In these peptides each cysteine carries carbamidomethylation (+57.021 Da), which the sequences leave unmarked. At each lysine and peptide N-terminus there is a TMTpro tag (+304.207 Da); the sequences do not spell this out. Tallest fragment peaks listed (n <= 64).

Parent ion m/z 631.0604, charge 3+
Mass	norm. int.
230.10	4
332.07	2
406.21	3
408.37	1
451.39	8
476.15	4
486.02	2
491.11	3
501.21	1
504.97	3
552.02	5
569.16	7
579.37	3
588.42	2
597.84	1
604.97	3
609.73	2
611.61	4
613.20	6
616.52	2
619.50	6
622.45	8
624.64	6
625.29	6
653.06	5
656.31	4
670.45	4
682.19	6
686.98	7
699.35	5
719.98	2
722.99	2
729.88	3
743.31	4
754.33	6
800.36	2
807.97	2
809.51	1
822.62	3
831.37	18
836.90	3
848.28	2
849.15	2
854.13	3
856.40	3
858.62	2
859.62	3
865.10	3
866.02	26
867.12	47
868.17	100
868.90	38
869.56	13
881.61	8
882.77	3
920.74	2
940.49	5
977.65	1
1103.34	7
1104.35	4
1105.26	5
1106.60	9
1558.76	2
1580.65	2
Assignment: TLKGETTTK (confidence 0.99)
Modifications: only the fixed ones
Molecular formula: C65[13C]21H150N14[15N]6O25
Calculated mass: 1890.1608 Da
Protein: Immunoglobulin G-binding protein G (spg, P06654)
Protein positions: 307-315
Protein's organism: Streptococcus sp.
Annotated peaks: b1+ at 406.21 | y1+ at 451.39 | a2+ at 491.11 | b4++ at 504.97 | b5++ at 569.16 | b7++ at 670.45 | y7++ at 686.98 | y8++ at 743.31 | y4+ at 754.33 | y6+ at 940.49

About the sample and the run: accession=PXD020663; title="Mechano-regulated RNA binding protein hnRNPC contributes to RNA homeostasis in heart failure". The biological material was derived from Homo sapiens. The enzyme used for digestion was trypsin. The mass spectrometer used was Orbitrap Fusion Lumos, with CID as the fragmentation method. Fragment tolerance: 0.5 m/z.